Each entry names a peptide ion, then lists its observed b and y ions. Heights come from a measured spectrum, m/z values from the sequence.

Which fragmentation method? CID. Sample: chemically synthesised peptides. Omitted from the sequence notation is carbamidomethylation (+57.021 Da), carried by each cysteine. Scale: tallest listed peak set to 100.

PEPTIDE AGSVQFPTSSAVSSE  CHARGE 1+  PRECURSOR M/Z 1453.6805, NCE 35
{590.293, 3}(b6) {666.294, 2}(y7)
{788.394, 5}(b8) {864.395, 100}(y9)
{875.426, 7}(b9) {962.458, 7}(b10)
{1011.463, 48}(y10) {1033.495, 14}(b11)
{1132.563, 53}(b12) {1139.521, 18}(y11)
{1219.595, 17}(b13) {1238.590, 3}(y12)
{1306.627, 16}(b14) {1325.622, 3}(y13)
{1382.643, 1}(y14)

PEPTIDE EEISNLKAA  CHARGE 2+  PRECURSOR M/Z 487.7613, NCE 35
{161.092, 25}(y2) {259.092, 19}(b2)
{289.187, 81}(y3) {358.719, 29}(y7++)
{372.177, 8}(b3) {402.271, 52}(y4)
{407.719, 4}(b7++) {423.240, 38}(y8++)
{443.237, 35}(b8++) {459.209, 8}(b4)
{516.314, 35}(y5) {573.251, 2}(b5)
{603.346, 100}(y6) {686.336, 8}(b6)
{716.430, 37}(y7) {814.430, 12}(b7)
{885.468, 2}(b8)

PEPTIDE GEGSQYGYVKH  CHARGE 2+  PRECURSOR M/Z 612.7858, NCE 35
{187.071, 3}(b2) {244.093, 3}(b3)
{284.172, 9}(y2) {331.125, 2}(b4)
{383.240, 11}(y3) {459.183, 4}(b5)
{491.243, 11}(y8++) {519.754, 100}(y9++)
{546.303, 6}(y4) {584.275, 3}(y10++)
{603.325, 53}(y5) {622.247, 2}(b6)
{679.268, 2}(b7) {766.388, 30}(y6)
{842.332, 6}(b8) {894.447, 6}(y7)
{941.400, 20}(b9) {981.479, 2}(y8)
{1038.500, 9}(y9) {1069.495, 19}(b10)

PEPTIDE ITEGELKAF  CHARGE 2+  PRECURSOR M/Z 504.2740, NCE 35
{166.086, 23}(y1) {215.139, 34}(b2)
{237.123, 20}(y2) {239.655, 1}(y4++)
{344.182, 3}(b3) {365.218, 18}(y3)
{386.216, 3}(b7++) {397.208, 5}(y7++)
{401.203, 5}(b4) {421.735, 17}(b8++)
{447.732, 12}(y8++) {478.302, 24}(y4)
{530.246, 6}(b5) {607.345, 9}(y5)
{643.330, 11}(b6) {664.366, 53}(y6)
{771.425, 29}(b7) {793.409, 100}(y7)
{842.462, 38}(b8) {894.457, 19}(y8)

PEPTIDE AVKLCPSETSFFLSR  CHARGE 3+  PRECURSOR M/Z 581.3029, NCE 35
{261.655, 1}(y4++) {262.151, 7}(y2)
{286.665, 100}(b5++) {335.191, 3}(b6++)
{375.235, 11}(y3) {378.706, 4}(y6++)
{412.292, 2}(b4) {429.229, 4}(y7++)
{443.229, 4}(b8++) {493.752, 8}(b9++)
{522.303, 25}(y4) {537.268, 12}(b10++)
{572.323, 22}(b5) {610.803, 9}(b11++)
{665.808, 2}(y11++) {669.375, 22}(b6)
{684.337, 8}(b12++) {722.350, 5}(y12++)
{740.879, 11}(b13++) {756.407, 14}(b7)
{784.395, 4}(b14++) {786.398, 13}(y13++)
{857.452, 8}(y7) {885.450, 4}(b8)
{986.494, 3}(y8) {1073.526, 2}(y9)

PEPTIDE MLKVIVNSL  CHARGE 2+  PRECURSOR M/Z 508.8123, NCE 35
{219.134, 33}(y2) {245.132, 24}(b2)
{333.177, 40}(y3) {373.227, 16}(b3)
{386.750, 10}(y7++) {399.749, 2}(b7++)
{432.245, 67}(y4) {443.292, 83}(y8++)
{472.295, 27}(b4) {545.329, 19}(y5)
{585.379, 100}(b5) {644.398, 22}(y6)
{684.448, 92}(b6) {772.493, 57}(y7)
{798.491, 38}(b7) {885.577, 35}(y8)

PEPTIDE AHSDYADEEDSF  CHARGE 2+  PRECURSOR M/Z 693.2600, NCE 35
{209.103, 1}(b2) {253.118, 9}(y2)
{296.135, 2}(b3) {368.145, 4}(y3)
{411.162, 3}(b4) {497.188, 8}(y4)
{509.691, 6}(b9++) {567.205, 12}(b10++)
{574.226, 12}(b5) {610.721, 100}(b11++)
{626.230, 11}(y5) {645.263, 29}(b6)
{657.741, 7}(y11++) {741.257, 12}(y6)
{760.290, 17}(b7) {812.294, 13}(y7)
{889.332, 27}(b8) {975.358, 2}(y8)
{1018.375, 26}(b9) {1133.402, 28}(b10)
{1177.417, 2}(y10) {1220.434, 21}(b11)

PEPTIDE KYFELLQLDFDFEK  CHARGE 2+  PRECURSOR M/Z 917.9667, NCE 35
{276.155, 3}(y2) {292.166, 5}(b2)
{423.224, 35}(y3) {439.234, 6}(b3)
{521.248, 2}(y8++) {538.251, 17}(y4)
{568.277, 10}(b4) {577.790, 2}(y9++)
{649.345, 1}(b10++) {681.361, 33}(b5)
{685.319, 100}(y5) {698.853, 2}(y11++)
{706.858, 1}(b11++) {772.388, 3}(y12++)
{780.393, 3}(b12++) {794.445, 64}(b6)
{800.346, 58}(y6) {844.914, 5}(b13++)
{853.919, 5}(y13++) {913.430, 2}(y7)
{922.503, 9}(b7) {1035.587, 44}(b8)
{1041.489, 69}(y8) {1150.614, 62}(b9)
{1154.573, 93}(y9) {1267.657, 47}(y10)
{1297.683, 15}(b10) {1396.699, 32}(y11)
{1412.710, 37}(b11) {1543.768, 42}(y12)
{1559.778, 11}(b12) {1688.821, 19}(b13)
{1706.831, 32}(y13)

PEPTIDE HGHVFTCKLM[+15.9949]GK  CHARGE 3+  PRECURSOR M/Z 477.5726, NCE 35
{147.113, 10}(y1) {195.088, 40}(b2)
{204.134, 15}(y2) {289.645, 25}(b5++)
{296.678, 5}(y5++) {332.147, 40}(b3)
{340.169, 30}(b6++) {351.170, 10}(y3)
{376.693, 20}(y6++) {420.185, 20}(b7++)
{427.217, 50}(y7++) {431.215, 85}(b4)
{464.254, 65}(y4) {500.751, 35}(y8++)
{540.774, 25}(b9++) {550.286, 35}(y9++)
{578.283, 80}(b5) {592.349, 45}(y5)
{614.292, 30}(b10++) {618.815, 65}(y10++)
{642.802, 25}(b11++) {647.326, 100}(y11++)
{679.331, 15}(b6) {752.379, 25}(y6)
{853.427, 30}(y7) {1000.495, 10}(y8)

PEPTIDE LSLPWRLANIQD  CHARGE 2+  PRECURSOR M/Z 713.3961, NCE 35
{262.103, 19}(y2) {314.207, 2}(b3)
{375.187, 10}(y3) {411.260, 2}(b4)
{469.285, 4}(b8++) {489.230, 14}(y4)
{508.270, 1}(y8++) {526.306, 9}(b9++)
{556.796, 100}(y9++) {560.267, 7}(y5)
{582.848, 19}(b10++) {597.340, 8}(b5)
{613.338, 33}(y10++) {646.877, 75}(b11++)
{656.854, 8}(y11++) {673.352, 10}(y6)
{753.441, 12}(b6) {829.453, 7}(y7)
{866.525, 14}(b7) {937.562, 46}(b8)
{1015.532, 5}(y8) {1051.605, 31}(b9)
{1112.585, 45}(y9) {1164.689, 69}(b10)

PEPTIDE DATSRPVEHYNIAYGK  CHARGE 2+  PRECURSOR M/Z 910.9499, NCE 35
{367.198, 14}(y3) {375.151, 2}(b4)
{438.235, 16}(y4) {483.246, 1}(y8++)
{497.241, 5}(b9++) {531.252, 11}(b5)
{551.319, 7}(y5) {578.773, 11}(b10++)
{635.794, 50}(b11++) {665.362, 9}(y6)
{692.336, 56}(b12++) {727.855, 100}(b13++)
{767.394, 3}(y13++) {809.386, 44}(b14++)
{817.918, 13}(y14++) {828.425, 17}(y7)
{837.897, 30}(b15++) {853.436, 70}(y15++)
{856.416, 28}(b8) {965.484, 19}(y8)
{993.475, 17}(b9) {1094.526, 5}(y9)
{1156.538, 16}(b10) {1270.581, 12}(b11)
{1290.648, 19}(y11) {1383.665, 38}(b12)
{1446.749, 2}(y12) {1454.702, 38}(b13)
{1617.766, 8}(b14) {1674.787, 2}(b15)

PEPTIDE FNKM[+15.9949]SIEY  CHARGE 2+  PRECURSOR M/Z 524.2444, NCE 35
{182.081, 25}(y1) {262.119, 6}(b2)
{269.128, 2}(b4++) {311.124, 6}(y2)
{312.644, 2}(b5++) {369.186, 6}(b6++)
{390.214, 2}(b3) {393.689, 1}(y6++)
{424.208, 18}(y3) {433.707, 100}(b7++)
{450.710, 1}(y7++) {511.240, 2}(y4)
{537.249, 2}(b4) {624.281, 8}(b5)
{658.275, 2}(y5) {737.365, 29}(b6)
{786.370, 16}(y6) {866.408, 37}(b7)
{900.413, 5}(y7)

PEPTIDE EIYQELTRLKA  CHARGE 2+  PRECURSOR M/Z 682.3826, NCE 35
{218.150, 8}(y2) {243.134, 8}(b2)
{331.234, 9}(y3) {351.237, 1}(y6++)
{406.197, 4}(b3) {479.788, 7}(y8++)
{487.335, 22}(y4) {517.269, 32}(b8++)
{534.256, 8}(b4) {561.319, 57}(y9++)
{573.811, 4}(b9++) {588.383, 36}(y5)
{617.861, 20}(y10++) {637.859, 96}(b10++)
{663.298, 19}(b5) {701.467, 29}(y6)
{776.383, 20}(b6) {830.509, 40}(y7)
{877.430, 5}(b7) {958.568, 26}(y8)
{1033.531, 45}(b8) {1121.631, 18}(y9)
{1146.615, 100}(b9)